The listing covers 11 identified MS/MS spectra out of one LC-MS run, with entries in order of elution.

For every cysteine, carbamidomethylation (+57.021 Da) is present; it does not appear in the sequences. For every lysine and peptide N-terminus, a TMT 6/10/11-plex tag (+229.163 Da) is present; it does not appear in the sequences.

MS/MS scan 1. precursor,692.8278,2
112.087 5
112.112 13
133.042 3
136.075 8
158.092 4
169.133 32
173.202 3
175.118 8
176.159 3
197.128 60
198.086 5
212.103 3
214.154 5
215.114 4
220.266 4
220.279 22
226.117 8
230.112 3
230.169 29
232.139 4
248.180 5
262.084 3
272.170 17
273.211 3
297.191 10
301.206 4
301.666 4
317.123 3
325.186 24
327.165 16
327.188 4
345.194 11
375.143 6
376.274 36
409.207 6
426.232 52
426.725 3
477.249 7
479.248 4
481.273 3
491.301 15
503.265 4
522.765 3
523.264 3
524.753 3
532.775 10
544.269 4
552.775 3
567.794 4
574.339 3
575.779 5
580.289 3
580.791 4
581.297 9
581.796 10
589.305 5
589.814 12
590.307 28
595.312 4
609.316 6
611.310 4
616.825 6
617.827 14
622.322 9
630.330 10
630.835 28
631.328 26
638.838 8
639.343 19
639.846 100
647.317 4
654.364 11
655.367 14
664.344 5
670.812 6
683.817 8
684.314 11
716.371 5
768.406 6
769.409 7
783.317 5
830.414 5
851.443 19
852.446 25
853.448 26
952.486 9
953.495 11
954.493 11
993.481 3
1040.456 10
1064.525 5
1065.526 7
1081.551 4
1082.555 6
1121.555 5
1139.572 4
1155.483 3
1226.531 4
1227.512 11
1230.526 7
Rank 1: DGTVNNYCGR
P(correct): 90%
Lower-ranked matches: -
Ions assigned:
| m/z | ion |
|---|---|
| 175.118 | y1 |
| 232.139 | y2 |
| 783.317 | y6 |
| 1040.456 | y9 |
| 345.194 | b1 |
| 503.265 | b3 |
| 716.371 | b5 |
| 830.414 | b6 |
| 993.481 | b7 |
| 158.092 | y1-NH3 |
| 215.114 | y2-NH3 |
| 375.143 | y3-NH3 |
| 683.817 | prec-H2O++ |
| 684.314 | prec-NH3++ |
| 112.087 | imm. R-NH3 |
| 133.042 | imm. C(cam) |
| 136.075 | imm. Y |
| 230.169 | tag ion |

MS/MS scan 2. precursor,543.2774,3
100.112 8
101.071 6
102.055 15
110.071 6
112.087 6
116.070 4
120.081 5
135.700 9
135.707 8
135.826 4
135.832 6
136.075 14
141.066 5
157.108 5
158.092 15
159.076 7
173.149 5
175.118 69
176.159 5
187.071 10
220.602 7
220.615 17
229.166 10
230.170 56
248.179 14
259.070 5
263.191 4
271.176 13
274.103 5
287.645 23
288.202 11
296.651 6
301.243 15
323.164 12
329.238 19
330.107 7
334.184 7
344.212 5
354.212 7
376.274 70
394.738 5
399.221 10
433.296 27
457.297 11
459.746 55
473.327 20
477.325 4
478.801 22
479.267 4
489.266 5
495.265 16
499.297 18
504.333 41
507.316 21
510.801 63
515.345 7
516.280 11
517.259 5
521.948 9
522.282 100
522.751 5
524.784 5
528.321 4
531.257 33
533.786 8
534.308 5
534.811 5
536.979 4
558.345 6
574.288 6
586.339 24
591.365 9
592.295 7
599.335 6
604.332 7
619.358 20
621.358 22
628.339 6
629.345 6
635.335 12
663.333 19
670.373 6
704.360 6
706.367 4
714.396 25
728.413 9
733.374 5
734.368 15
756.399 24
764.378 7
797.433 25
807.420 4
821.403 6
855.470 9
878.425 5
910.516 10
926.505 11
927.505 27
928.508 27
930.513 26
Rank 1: M(ox)QSAASGENMK
P(correct): 90%
Lower-ranked matches: -
Ions assigned:
| m/z | ion |
|---|---|
| 376.274 | y1 |
| 507.316 | y2 |
| 621.358 | y3 |
| 807.420 | y5 |
| 592.295 | b3 |
| 663.333 | b4 |
| 734.368 | b5 |
| 821.403 | b6 |
| 878.425 | b7 |
| 604.332 | y3-NH3 |
| 733.374 | y4-NH3 |
| 574.288 | b3-H2O |
| 599.335 | b4-CH4SO |
| 670.373 | b5-CH4SO |
| 635.335 | a4 |
| 101.071 | imm. Q |
| 102.055 | imm. E |
| 230.170 | tag ion |

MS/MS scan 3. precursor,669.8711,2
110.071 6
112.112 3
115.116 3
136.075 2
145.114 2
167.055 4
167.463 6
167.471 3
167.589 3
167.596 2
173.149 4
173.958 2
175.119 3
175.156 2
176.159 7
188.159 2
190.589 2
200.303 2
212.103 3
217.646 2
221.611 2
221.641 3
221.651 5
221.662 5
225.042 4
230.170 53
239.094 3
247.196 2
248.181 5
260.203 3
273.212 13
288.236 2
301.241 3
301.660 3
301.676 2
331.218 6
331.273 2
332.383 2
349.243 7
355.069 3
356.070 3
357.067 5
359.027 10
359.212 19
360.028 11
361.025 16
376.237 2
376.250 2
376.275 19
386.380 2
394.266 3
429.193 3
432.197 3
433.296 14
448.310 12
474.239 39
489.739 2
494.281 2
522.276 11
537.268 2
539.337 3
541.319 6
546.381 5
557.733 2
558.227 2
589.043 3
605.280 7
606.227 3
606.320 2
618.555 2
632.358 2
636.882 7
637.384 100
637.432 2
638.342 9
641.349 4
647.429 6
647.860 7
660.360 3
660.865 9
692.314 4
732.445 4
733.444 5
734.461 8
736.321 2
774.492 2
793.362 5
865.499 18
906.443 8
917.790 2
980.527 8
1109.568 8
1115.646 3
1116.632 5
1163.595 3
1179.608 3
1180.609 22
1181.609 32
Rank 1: EDMSTLGK
P(correct): 99%
Lower-ranked matches: -
Ions assigned:
| m/z | ion |
|---|---|
| 376.275 | y1 |
| 433.296 | y2 |
| 546.381 | y3 |
| 647.429 | y4 |
| 734.461 | y5 |
| 865.499 | y6 |
| 980.527 | y7 |
| 359.212 | b1 |
| 474.239 | b2 |
| 605.280 | b3 |
| 692.314 | b4 |
| 793.362 | b5 |
| 906.443 | b6 |
| 331.218 | a1 |
| 660.865 | prec-H2O++ |
| 230.170 | tag ion |

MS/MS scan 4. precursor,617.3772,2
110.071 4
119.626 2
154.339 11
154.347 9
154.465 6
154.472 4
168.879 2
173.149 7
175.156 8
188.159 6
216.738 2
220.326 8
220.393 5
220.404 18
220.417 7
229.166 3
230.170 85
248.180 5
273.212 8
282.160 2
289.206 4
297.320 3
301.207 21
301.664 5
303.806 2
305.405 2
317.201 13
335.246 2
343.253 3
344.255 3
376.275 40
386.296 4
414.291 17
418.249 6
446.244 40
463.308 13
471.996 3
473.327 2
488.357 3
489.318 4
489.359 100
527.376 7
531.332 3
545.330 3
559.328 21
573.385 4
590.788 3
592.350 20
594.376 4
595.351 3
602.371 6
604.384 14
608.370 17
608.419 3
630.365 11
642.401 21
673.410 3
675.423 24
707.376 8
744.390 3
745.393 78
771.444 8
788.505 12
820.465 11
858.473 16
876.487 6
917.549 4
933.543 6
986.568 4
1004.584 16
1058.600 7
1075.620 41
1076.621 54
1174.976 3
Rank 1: SEIADIK
P(correct): 98%
Lower-ranked matches: -
Ions assigned:
| m/z | ion |
|---|---|
| 376.275 | y1 |
| 489.359 | y2 |
| 604.384 | y3 |
| 675.423 | y4 |
| 788.505 | y5 |
| 917.549 | y6 |
| 317.201 | b1 |
| 446.244 | b2 |
| 559.328 | b3 |
| 630.365 | b4 |
| 745.393 | b5 |
| 858.473 | b6 |
| 289.206 | a1 |
| 418.249 | a2 |
| 531.332 | a3 |
| 602.371 | a4 |
| 608.370 | prec-H2O++ |
| 230.170 | tag ion |

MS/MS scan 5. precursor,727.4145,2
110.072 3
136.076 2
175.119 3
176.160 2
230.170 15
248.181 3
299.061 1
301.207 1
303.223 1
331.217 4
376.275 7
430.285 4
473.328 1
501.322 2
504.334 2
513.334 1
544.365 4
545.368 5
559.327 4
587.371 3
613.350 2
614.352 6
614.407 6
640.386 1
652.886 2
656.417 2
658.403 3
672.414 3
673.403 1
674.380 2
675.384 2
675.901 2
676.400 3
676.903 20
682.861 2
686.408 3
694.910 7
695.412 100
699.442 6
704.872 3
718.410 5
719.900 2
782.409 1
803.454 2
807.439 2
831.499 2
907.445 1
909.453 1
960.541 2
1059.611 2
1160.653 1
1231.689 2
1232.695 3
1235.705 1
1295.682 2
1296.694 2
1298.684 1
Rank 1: TVELMM(ox)QK
P(correct): 85%
Lower-ranked matches: -
Ions assigned:
| m/z | ion |
|---|---|
| 376.275 | y1 |
| 504.334 | y2 |
| 782.409 | y4 |
| 331.217 | b1 |
| 430.285 | b2 |
| 559.327 | b3 |
| 672.414 | b4 |
| 803.454 | b5 |
| 587.371 | y3-CH4SO |
| 831.499 | y5-CH4SO |
| 960.541 | y6-CH4SO |
| 1059.611 | y7-CH4SO |
| 303.223 | a1 |
| 695.412 | prec-CH4SO++ |
| 718.410 | prec-H2O++ |
| 230.170 | tag ion |

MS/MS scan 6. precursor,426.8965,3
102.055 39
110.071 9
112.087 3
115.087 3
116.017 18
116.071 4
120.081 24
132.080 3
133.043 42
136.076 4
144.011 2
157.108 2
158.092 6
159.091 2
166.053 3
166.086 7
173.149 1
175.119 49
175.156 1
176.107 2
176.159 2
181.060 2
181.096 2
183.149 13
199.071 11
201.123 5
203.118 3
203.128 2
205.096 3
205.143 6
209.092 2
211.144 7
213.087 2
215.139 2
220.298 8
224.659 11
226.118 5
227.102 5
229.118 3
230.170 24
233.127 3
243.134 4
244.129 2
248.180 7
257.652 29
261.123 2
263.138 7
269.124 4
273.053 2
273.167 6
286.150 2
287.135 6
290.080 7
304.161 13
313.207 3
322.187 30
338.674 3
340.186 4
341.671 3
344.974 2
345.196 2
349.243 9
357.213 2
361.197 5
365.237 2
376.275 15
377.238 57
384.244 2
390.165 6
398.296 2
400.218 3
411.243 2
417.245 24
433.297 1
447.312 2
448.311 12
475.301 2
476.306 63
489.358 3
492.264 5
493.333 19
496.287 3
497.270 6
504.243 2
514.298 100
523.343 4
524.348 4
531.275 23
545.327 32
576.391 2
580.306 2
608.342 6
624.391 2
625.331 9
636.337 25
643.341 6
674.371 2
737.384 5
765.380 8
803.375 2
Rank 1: FVCEPLER
P(correct): 99%
Lower-ranked matches: -
Ions assigned:
| m/z | ion |
|---|---|
| 175.119 | y1 |
| 304.161 | y2 |
| 417.245 | y3 |
| 514.298 | y4 |
| 257.652 | y4++ |
| 643.341 | y5 |
| 803.375 | y6 |
| 377.238 | b1 |
| 476.306 | b2 |
| 636.337 | b3 |
| 765.380 | b4 |
| 157.108 | y1-H2O |
| 158.092 | y1-NH3 |
| 286.150 | y2-H2O |
| 287.135 | y2-NH3 |
| 400.218 | y3-NH3 |
| 496.287 | y4-H2O |
| 497.270 | y4-NH3 |
| 625.331 | y5-H2O |
| 349.243 | a1 |
| 448.311 | a2 |
| 608.342 | a3 |
| 737.384 | a4 |
| 183.149 | internal PL-CO |
| 209.092 | internal EP-H2O |
| 211.144 | internal PL |
| 215.139 | internal LE-CO |
| 227.102 | internal EP |
| 243.134 | internal LE |
| 290.080 | internal CE |
| 340.186 | internal EPL |
| 102.055 | imm. E |
| 112.087 | imm. R-NH3 |
| 120.081 | imm. F |
| 133.043 | imm. C(cam) |
| 230.170 | tag ion |

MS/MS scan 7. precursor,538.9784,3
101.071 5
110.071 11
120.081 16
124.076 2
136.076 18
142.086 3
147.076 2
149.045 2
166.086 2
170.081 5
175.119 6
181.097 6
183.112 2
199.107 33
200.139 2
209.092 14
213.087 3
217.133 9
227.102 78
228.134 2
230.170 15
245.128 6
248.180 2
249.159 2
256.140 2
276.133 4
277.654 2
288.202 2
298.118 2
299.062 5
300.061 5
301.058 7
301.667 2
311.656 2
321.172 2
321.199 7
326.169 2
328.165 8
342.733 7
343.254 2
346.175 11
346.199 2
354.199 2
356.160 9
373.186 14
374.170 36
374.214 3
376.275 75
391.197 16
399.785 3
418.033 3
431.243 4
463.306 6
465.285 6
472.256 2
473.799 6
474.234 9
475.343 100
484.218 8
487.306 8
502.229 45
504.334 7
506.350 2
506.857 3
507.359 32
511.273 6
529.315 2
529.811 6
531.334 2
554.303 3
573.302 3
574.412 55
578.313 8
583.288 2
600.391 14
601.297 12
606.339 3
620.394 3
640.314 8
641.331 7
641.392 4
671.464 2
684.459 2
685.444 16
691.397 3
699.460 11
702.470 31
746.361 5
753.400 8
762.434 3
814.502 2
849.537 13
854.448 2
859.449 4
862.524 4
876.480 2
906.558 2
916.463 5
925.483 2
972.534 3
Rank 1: SLGLVYIEHQAR
P(correct): 90%
Lower-ranked matches: -
Ions assigned:
| m/z | ion |
|---|---|
| 175.119 | y1 |
| 374.214 | y3 |
| 511.273 | y4 |
| 256.140 | y4++ |
| 640.314 | y5 |
| 753.400 | y6 |
| 916.463 | y7 |
| 487.306 | b3 |
| 600.391 | b4 |
| 699.460 | b5 |
| 862.524 | b6 |
| 311.656 | y5-H2O++ |
| 671.464 | a5 |
| 101.071 | imm. Q |
| 110.071 | imm. H |
| 136.076 | imm. Y |
| 230.170 | tag ion |
Likely also present: SNFLANVSHEIR/3 at m/z 539.30, with y2 288.202, b2 431.243, y4 554.303, b3 578.313, y5 641.331, b4 691.397, b5 762.434, y7 854.448, b6 876.480, y8 925.483

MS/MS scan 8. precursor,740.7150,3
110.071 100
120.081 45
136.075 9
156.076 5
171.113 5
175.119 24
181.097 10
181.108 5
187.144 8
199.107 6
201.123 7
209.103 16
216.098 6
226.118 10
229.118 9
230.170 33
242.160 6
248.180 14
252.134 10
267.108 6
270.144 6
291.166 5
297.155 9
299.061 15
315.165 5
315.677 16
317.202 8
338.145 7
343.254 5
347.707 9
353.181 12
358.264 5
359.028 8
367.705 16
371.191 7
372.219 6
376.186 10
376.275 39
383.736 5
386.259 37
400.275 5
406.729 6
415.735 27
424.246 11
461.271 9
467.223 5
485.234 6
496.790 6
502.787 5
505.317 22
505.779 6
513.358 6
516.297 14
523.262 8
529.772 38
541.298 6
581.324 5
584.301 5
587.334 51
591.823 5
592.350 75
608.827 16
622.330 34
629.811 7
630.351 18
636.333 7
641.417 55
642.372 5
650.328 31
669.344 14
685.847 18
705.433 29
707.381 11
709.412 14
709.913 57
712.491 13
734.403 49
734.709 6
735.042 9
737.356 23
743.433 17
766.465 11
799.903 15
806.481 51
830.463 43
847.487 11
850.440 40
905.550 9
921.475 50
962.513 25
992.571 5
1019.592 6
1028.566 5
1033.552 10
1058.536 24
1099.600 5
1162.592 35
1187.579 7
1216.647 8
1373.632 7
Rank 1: GGTAAFIDAEHALDVNYAR
P(correct): 99%
Lower-ranked matches: -
Ions assigned:
| m/z | ion |
|---|---|
| 175.119 | y1 |
| 523.262 | y4 |
| 622.330 | y5 |
| 737.356 | y6 |
| 850.440 | y7 |
| 921.475 | y8 |
| 1058.536 | y9 |
| 529.772 | y9++ |
| 1187.579 | y10 |
| 629.811 | y11++ |
| 1373.632 | y12 |
| 516.297 | b4 |
| 587.334 | b5 |
| 734.403 | b6 |
| 847.487 | b7 |
| 962.513 | b8 |
| 1033.552 | b9 |
| 1162.592 | b10 |
| 650.328 | b11++ |
| 685.847 | b12++ |
| 799.903 | b14++ |
| 734.709 | prec-H2O+++ |
| 735.042 | prec-NH3+++ |
| 181.108 | internal HA-CO |
| 201.123 | internal ID-CO |
| 209.103 | internal HA |
| 229.118 | internal ID |
| 267.108 | internal EH |
| 338.145 | internal AEH |
| 376.186 | internal FID |
| 110.071 | imm. H |
| 120.081 | imm. F |
| 136.075 | imm. Y |
| 230.170 | tag ion |
Likely also present: GVPM(ox)ISPTATNVTISEK/3 at m/z 740.42, with y1 376.275, b2 386.259, y2 505.317, y3 592.350, b4 630.351, y4 705.433, b5 743.433, y5 806.481, b6 830.463, y6 905.550, y7 1019.592, b8 1028.566, b9 1099.600

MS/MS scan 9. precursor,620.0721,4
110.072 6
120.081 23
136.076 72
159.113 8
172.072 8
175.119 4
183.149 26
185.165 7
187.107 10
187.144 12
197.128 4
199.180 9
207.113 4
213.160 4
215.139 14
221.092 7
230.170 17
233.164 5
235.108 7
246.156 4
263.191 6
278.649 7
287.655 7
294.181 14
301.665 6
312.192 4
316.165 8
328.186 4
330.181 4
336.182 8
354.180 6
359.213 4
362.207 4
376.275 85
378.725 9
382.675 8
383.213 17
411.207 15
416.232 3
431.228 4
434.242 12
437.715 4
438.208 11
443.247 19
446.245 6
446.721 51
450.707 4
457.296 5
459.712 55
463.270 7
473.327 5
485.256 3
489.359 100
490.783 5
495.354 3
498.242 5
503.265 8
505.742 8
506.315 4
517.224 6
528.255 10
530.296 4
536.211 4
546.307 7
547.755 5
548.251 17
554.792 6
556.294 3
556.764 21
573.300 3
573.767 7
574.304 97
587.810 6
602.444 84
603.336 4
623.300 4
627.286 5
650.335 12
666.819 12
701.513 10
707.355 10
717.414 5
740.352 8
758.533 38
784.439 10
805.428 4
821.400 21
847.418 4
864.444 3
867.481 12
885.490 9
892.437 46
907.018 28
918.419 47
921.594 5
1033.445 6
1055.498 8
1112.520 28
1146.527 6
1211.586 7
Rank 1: ESQPITLFSVLDPGHEDHAR
P(correct): 99%
Lower-ranked matches: -
Ions assigned:
| m/z | ion |
|---|---|
| 175.119 | y1 |
| 246.156 | y2 |
| 383.213 | y3 |
| 498.242 | y4 |
| 627.286 | y5 |
| 382.675 | y6++ |
| 918.419 | y8 |
| 459.712 | y8++ |
| 1033.445 | y9 |
| 517.224 | y9++ |
| 1146.527 | y10 |
| 573.767 | y10++ |
| 623.300 | y11++ |
| 666.819 | y12++ |
| 740.352 | y13++ |
| 847.418 | y15++ |
| 359.213 | b1 |
| 446.245 | b2 |
| 574.304 | b3 |
| 784.439 | b5 |
| 885.490 | b6 |
| 450.707 | y8-H2O++ |
| 556.294 | b3-H2O |
| 867.481 | b6-H2O |
| 546.307 | a3 |
| 294.181 | internal PIT-H2O |
| 312.192 | internal PIT |
| 328.186 | internal VLD |
| 362.207 | internal TLF |
| 536.211 | internal PGHED |
| 110.072 | imm. H |
| 120.081 | imm. F |
| 230.170 | tag ion |

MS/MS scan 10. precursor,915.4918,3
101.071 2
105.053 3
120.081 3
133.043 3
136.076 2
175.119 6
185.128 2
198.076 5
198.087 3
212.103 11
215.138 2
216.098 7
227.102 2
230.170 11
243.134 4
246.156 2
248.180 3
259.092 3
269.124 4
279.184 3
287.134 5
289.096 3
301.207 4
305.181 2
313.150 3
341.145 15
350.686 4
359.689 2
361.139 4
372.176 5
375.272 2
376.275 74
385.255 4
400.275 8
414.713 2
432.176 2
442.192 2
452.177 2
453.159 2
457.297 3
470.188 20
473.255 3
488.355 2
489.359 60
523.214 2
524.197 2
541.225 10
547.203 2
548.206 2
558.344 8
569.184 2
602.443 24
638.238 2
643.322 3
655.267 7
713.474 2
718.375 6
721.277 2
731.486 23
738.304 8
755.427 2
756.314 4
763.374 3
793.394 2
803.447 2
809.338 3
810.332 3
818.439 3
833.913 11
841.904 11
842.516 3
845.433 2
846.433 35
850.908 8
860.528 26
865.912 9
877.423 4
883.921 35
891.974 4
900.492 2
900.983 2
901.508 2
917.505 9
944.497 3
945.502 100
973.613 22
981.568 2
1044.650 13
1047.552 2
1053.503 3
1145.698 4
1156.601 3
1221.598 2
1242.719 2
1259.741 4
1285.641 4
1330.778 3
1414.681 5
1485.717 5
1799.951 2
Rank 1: AVGTCQVPNEEANTALEEILK
P(correct): 99%
Lower-ranked matches: -
Ions assigned:
| m/z | ion |
|---|---|
| 376.275 | y1 |
| 489.359 | y2 |
| 602.443 | y3 |
| 731.486 | y4 |
| 860.528 | y5 |
| 973.613 | y6 |
| 1044.650 | y7 |
| 1145.698 | y8 |
| 1259.741 | y9 |
| 1330.778 | y10 |
| 1799.951 | y14 |
| 301.207 | b1 |
| 400.275 | b2 |
| 457.297 | b3 |
| 558.344 | b4 |
| 718.375 | b5 |
| 846.433 | b6 |
| 945.502 | b7 |
| 1156.601 | b9 |
| 1285.641 | b10 |
| 1414.681 | b11 |
| 1485.717 | b12 |
| 713.474 | y4-H2O |
| 842.516 | y5-H2O |
| 1242.719 | y9-NH3 |
| 891.974 | y14-NH3++ |
| 818.439 | a6 |
| 917.505 | a7 |
| 185.128 | internal AL |
| 198.087 | internal NT-H2O |
| 212.103 | internal PN |
| 215.138 | internal LE-CO |
| 216.098 | internal NT |
| 243.134 | internal LE |
| 259.092 | internal EE |
| 269.124 | internal ANT-H2O |
| 287.134 | internal ANT |
| 289.096 | internal CQ |
| 341.145 | internal PNE |
| 372.176 | internal LEE |
| 470.188 | internal PNEE |
| 541.225 | internal PNEEA |
| 655.267 | internal PNEEAN |
| 101.071 | imm. Q |
| 133.043 | imm. C(cam) |
| 230.170 | tag ion |

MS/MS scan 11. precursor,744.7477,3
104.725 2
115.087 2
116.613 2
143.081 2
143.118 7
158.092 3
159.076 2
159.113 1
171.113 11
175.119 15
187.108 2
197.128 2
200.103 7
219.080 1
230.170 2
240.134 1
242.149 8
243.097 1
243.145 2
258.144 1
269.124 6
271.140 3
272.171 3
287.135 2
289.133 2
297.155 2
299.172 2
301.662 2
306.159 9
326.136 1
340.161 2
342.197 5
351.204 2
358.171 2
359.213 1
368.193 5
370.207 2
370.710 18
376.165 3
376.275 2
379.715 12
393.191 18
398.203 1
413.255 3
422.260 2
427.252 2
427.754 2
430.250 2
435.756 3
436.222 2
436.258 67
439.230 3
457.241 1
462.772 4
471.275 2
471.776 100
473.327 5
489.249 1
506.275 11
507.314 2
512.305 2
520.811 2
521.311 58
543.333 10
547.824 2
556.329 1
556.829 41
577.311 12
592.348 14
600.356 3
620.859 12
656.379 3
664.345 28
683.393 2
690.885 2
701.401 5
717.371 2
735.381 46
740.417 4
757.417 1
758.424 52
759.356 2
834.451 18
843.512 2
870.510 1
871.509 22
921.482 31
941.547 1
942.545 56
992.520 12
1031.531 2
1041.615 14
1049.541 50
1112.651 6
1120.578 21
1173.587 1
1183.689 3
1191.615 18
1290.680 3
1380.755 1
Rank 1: EALGTGLAVAAGASVASALSMR
P(correct): 99%
Lower-ranked matches: -
Ions assigned:
| m/z | ion |
|---|---|
| 175.119 | y1 |
| 306.159 | y2 |
| 393.191 | y3 |
| 506.275 | y4 |
| 577.311 | y5 |
| 664.345 | y6 |
| 735.381 | y7 |
| 368.193 | y7++ |
| 834.451 | y8 |
| 921.482 | y9 |
| 992.520 | y10 |
| 1049.541 | y11 |
| 1120.578 | y12 |
| 1191.615 | y13 |
| 1290.680 | y14 |
| 359.213 | b1 |
| 430.250 | b2 |
| 543.333 | b3 |
| 600.356 | b4 |
| 701.401 | b5 |
| 758.424 | b6 |
| 871.509 | b7 |
| 942.545 | b8 |
| 1041.615 | b9 |
| 1112.651 | b10 |
| 1183.689 | b11 |
| 158.092 | y1-NH3 |
| 289.133 | y2-NH3 |
| 376.165 | y3-NH3 |
| 489.249 | y4-NH3 |
| 717.371 | y7-H2O |
| 1031.531 | y11-H2O |
| 757.417 | y17-H2O++ |
| 683.393 | b5-H2O |
| 740.417 | b6-H2O |
| 843.512 | a7 |
| 115.087 | internal AA-CO |
| 143.081 | internal AA |
| 143.118 | internal LG-CO |
| 159.076 | internal GT |
| 159.113 | internal SV-CO |
| 171.113 | internal LG |
| 187.108 | internal SV |
| 200.103 | internal AAG |
| 219.080 | internal SM |
| 240.134 | internal ASV-H2O |
| 242.149 | internal ALG |
| 258.144 | internal ASV |
| 271.140 | internal AAGA |
| 287.135 | internal AGAS |
| 299.172 | internal VAAG |
| 230.170 | tag ion |

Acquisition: Sampled organism(s): Oceanidesulfovibrio marinus. Cells lysed by sonication in 8 M urea; reduced, alkylated, trypsin digested; TMT labelled, pooled; high-pH reverse-phase fractionation; nanoLC-MS/MS on Q Exactive Plus, NSI positive mode, data-dependent acquisition. Proteolytic enzyme: trypsin. Instrument and fragmentation method: Q Exactive Plus, HCD.